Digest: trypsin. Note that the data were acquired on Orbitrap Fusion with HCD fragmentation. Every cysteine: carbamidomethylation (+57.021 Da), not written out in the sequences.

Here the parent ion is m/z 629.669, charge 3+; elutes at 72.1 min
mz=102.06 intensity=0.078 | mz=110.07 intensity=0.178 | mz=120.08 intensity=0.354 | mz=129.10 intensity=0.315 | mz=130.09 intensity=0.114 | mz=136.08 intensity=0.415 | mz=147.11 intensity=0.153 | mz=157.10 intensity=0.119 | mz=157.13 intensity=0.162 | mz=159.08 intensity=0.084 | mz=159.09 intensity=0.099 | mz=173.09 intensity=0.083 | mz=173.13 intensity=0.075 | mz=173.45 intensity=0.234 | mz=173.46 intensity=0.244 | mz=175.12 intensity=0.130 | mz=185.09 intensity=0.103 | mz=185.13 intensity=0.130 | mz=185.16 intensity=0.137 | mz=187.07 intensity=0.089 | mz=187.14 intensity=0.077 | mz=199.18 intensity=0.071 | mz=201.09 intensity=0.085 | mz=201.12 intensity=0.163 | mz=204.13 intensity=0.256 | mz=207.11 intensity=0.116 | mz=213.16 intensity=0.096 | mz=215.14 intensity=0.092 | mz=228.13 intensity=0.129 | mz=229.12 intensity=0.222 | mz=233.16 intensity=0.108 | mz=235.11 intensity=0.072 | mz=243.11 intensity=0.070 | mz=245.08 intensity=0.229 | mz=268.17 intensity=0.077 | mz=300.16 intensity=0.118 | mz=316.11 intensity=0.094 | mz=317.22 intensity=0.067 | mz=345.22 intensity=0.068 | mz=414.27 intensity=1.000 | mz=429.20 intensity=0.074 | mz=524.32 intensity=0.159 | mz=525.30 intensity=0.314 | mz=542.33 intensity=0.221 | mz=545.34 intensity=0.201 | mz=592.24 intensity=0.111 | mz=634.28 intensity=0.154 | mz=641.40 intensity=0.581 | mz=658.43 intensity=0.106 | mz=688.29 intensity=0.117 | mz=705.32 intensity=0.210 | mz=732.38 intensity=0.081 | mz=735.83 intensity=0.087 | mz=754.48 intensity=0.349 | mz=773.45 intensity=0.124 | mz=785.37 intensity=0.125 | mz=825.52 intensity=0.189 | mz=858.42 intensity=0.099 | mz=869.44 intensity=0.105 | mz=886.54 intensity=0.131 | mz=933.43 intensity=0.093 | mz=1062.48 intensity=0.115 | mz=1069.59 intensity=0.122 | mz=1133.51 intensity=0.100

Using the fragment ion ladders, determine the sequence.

In neutral form, the 3+ precursor at m/z 629.669 has a mass of 1885.985 Da.

y ions read from the C-terminal end; the starting point is water plus a proton (19.018):
y1 147.11: +128.09 = K
y2 204.13: +57.02 = G
y3 317.22: +113.09 = L/I
y4 414.27: +97.05 = P
y5 542.33: +128.06 = Q
y6 641.40: +99.07 = V
y7 754.48: +113.08 = L/I
y8 825.52: +71.04 = A
y10 1069.59: +244.07 = perhaps D + E, or M(+15.99) + P (order unknown)
Step from the final y ion to the whole peptide (MH+): 817.40 = residues not identified by this step

Starting from a proton (1.007), the b series reads from the N-terminus:
b2 229.12: +228.11 = perhaps D + L/I, or E + V, or M + P (order unknown)
b? 634.28: +405.16 = residues not identified by this step
b? 705.32: +71.04 = A
b? 933.43: +228.11 = perhaps D + L/I, or E + V, or M + P (order unknown)
b? 1062.48: +129.05 = E
b? 1133.51: +71.03 = A

b 705.32 plus y 1069.59 differs from the neutral mass plus two protons by 113.09 = L/I
b 933.43 plus y 1069.59 differs from the neutral mass plus two protons by 115.02 = D

These singly charged ions give only part of the sequence: [gap 228.11][gap 405.16]ALDEALVQPLGK. Read L as L or I.

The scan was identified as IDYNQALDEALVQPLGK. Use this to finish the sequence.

- ID: calculated 228.111, observed 228.11
- YNQ: calculated 405.165, observed 405.16
The whole peptide comes to 1885.979 Da, against 1885.985 measured.

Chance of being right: 0.99
Assignments:
147.11: y1+
204.13: y2+
317.22: y3+
414.27: y4+
542.33: y5+
641.40: y6+
754.48: y7+
825.52: y8+
1069.59: y10+
229.12: b2+
634.28: b5+
705.32: b6+
933.43: b8+
1062.48: b9+
1133.51: b10+
129.10: y1-H2O+
130.09: y1-NH3+
525.30: y5-NH3+
688.29: b6-NH3+
201.12: a2+
157.13: internal AL-CO
173.09: internal EA-CO
185.13: internal AL
185.16: internal LV-CO
201.09: internal EA
213.16: internal LV
228.13: internal VQ
243.11: internal NQ
245.08: internal DE
268.17: internal PLG
300.16: internal ALD
316.11: internal DEA
429.20: internal ALDE
102.06: immonium E
136.08: immonium Y